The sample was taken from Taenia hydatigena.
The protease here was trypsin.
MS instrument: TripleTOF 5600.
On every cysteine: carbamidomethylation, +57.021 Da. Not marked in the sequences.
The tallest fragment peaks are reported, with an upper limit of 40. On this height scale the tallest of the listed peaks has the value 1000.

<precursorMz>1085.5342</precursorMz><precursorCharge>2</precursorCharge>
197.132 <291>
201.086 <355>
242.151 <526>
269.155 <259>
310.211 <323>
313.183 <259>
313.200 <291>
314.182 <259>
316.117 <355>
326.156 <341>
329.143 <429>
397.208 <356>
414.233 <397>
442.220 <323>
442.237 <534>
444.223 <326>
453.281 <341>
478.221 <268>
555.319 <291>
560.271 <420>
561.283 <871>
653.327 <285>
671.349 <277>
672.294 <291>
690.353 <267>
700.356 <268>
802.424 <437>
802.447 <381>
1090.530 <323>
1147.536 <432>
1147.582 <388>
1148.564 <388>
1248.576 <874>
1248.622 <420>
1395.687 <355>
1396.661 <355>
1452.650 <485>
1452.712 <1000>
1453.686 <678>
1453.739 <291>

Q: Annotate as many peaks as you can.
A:
561.28,y5
802.42,y7 +IQ
1090.53,y10 +SSN
1147.58,y11 +G
1248.62,y12 +T
1395.69,y13 +F
1452.71,y14 +G
242.15,b3 +AGI
313.18,b4 +A
442.24,b5 +E
555.32,b6 +L
671.35,y6-H2O
700.36,b7-H2O
316.12,GEE internal

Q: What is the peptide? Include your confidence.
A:
1. AGIAELYGFTGSSNIQGEEVK (confidence 0.99)

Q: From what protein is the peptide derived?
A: fructose-bisphosphatase (TcWFU_001954, A0ABR4Q7W9, Taenia crassiceps), residues 98 to 118; the same sequence is also encoded elsewhere (other genes: 1).